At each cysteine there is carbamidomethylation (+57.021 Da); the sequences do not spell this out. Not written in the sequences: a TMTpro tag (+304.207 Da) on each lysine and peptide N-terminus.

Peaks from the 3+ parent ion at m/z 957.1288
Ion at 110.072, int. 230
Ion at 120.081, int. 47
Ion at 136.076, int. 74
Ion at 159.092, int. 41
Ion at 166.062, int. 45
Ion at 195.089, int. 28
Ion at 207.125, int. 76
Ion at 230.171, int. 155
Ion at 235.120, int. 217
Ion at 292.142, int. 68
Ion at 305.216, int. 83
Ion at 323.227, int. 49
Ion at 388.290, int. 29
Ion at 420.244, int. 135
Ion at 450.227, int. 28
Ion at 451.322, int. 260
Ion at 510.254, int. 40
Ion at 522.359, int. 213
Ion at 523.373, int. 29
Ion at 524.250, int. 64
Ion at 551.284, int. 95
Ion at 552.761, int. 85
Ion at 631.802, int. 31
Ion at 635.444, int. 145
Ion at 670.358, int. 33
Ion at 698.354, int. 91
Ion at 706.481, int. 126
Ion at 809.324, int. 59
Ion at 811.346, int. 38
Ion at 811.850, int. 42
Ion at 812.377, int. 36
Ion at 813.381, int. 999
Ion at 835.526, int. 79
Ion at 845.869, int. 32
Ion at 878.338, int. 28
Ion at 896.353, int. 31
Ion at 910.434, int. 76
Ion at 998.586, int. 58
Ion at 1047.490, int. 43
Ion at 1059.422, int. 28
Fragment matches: y1 (451.322), y2 (522.359), y3 (635.444), y4 (706.481), y5 (835.526), y6 (998.586), b1 (420.244), b2 (551.284), b3 (698.354), b4 (813.381), b5 (910.434), b6 (1047.490), b6 2+ (524.250), b7 2+ (552.761), b11 2+ (811.346), b12-H2O 2+ (845.869), a3 (670.358), int. HG (195.089), int. PH-CO (207.125), int. PH (235.120), int. PHG (292.142), imm(H) (110.072), imm(F) (120.081), imm(Y) (136.076), imm(W) (159.092), whole tag (305.216), b11 2+ isotope (811.850)
Leading candidate: DMFDPHGWSEDSYYEALAK
Match confidence: very high, 99%
Molecular formula: C118[13C]14H187N25[15N]4O40S | Calculated mass: 2868.3562 Da | Precursor error: +2.9 ppm | Matched intensity: 86% | Backbone bonds with an ion: 14 of 18 | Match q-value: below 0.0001 | Protein's organism: Mus musculus

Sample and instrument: Derived from Mus musculus. Sample conditions: material: medial prefrontal cortex. The digesting enzyme was trypsin. The mass spectrometer was Orbitrap Fusion Lumos.